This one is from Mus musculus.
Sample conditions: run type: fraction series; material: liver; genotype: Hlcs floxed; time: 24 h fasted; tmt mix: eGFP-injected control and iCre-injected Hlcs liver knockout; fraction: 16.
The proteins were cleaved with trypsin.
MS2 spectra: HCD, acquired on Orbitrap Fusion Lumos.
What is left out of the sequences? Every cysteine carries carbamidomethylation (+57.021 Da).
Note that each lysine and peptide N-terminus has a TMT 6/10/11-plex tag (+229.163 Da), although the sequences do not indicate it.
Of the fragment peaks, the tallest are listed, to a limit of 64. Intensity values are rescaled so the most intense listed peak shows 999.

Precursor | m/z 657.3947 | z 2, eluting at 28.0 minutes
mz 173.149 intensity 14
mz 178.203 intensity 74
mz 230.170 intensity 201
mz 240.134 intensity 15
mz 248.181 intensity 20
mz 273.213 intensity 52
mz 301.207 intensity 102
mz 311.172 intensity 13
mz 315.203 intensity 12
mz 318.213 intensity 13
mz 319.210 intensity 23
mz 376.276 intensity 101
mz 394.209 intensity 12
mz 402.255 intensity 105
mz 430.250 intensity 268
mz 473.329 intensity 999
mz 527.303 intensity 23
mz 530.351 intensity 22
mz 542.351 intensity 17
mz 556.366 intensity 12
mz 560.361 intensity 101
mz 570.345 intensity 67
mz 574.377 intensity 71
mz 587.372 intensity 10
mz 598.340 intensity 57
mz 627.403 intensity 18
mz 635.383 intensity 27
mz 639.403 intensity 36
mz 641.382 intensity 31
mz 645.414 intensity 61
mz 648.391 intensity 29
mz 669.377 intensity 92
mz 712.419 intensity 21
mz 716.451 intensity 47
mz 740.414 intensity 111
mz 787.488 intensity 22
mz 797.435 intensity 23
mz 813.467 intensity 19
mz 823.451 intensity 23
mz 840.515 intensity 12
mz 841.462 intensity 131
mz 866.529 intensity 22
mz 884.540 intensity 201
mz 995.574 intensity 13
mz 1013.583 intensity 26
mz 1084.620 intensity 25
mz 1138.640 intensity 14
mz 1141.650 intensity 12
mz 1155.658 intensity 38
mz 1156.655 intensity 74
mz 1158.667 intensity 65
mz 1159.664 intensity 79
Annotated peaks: 376.276 y1, 473.329 y2, 574.377 y3, 645.414 y4, 716.451 y5, 787.488 y6, 884.540 y7, 1013.583 y8, 301.207 b1, 430.250 b2, 527.303 b3, 598.340 b4, 669.377 b5, 740.414 b6, 841.462 b7, 556.366 y3-H2O, 627.403 y4-H2O, 866.529 y7-H2O, 995.574 y8-H2O, 823.451 b7-H2O, 273.213 a1, 402.255 a2, 570.345 a4, 641.382 a5, 712.419 a6, 813.467 a7, 648.391 precursor-H2O 2+, 240.134 PAA internal, 311.172 PAAA internal, 230.170 intact tag
First choice: AEPAAATPK - 99%
Modified residues: only the fixed ones; Theoretical neutral mass: 1312.7756 Da; Error: -0.6 ppm; Intensity explained: 80%; Bonds covered: 8 of 8; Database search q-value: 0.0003; Stretches of unproven order: none